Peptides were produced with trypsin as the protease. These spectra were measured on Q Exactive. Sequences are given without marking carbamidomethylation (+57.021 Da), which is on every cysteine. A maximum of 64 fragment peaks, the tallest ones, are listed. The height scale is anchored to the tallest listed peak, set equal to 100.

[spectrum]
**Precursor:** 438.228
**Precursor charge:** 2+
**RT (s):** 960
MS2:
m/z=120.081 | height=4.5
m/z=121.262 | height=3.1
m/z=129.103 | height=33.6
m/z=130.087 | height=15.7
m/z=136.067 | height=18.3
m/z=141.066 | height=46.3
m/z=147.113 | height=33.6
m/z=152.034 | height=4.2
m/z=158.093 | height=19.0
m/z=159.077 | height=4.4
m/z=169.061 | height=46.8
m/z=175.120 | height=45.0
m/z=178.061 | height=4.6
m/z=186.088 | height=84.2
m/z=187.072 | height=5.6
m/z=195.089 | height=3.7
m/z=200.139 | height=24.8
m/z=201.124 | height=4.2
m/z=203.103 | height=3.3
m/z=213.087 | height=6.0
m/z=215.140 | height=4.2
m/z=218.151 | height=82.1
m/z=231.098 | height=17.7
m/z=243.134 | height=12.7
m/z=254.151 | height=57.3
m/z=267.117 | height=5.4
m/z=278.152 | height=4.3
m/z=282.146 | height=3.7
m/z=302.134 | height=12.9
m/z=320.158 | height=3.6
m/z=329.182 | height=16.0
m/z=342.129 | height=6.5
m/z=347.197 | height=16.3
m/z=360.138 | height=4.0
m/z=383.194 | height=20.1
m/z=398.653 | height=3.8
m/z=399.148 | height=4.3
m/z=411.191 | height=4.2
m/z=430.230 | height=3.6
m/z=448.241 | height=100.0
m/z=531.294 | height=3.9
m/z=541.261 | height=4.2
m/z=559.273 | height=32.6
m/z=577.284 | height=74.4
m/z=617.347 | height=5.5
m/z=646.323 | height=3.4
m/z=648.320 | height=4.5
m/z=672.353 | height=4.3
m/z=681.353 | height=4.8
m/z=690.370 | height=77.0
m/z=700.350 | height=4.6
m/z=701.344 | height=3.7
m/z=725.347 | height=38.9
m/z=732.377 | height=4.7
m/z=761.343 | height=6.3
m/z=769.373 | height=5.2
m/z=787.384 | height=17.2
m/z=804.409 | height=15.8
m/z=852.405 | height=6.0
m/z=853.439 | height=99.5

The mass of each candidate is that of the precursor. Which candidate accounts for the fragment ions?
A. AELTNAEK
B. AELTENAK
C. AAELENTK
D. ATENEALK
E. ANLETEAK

Answer E: ANLETEAK. Compare the matched b and y ions: 3 for A, 3 for B, 2 for C, 3 for D and 8 for E.

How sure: very strong, 99%
Marked peaks: 147.113 -> y1+ | 218.151 -> y2+ | 347.197 -> y3+ | 448.241 -> y4+ | 577.284 -> y5+ | 690.370 -> y6+ | 804.409 -> y7+ | 186.088 -> b2+ | 129.103 -> y1-H2O+ | 130.087 -> y1-NH3+ | 200.139 -> y2-H2O+ | 201.124 -> y2-NH3+ | 329.182 -> y3-H2O+ | 430.230 -> y4-H2O+ | 559.273 -> y5-H2O+ | 672.353 -> y6-H2O+ | 787.384 -> y7-NH3+ | 169.061 -> b2-NH3+ | 282.146 -> b3-NH3+ | 411.191 -> b4-NH3+ | 158.093 -> a2+ | 203.103 -> internal ET-CO | 213.087 -> internal ET-H2O | 215.140 -> internal LE-CO | 231.098 -> internal ET | 243.134 -> internal LE | 302.134 -> internal TEA | 342.129 -> internal ETE-H2O | 360.138 -> internal ETE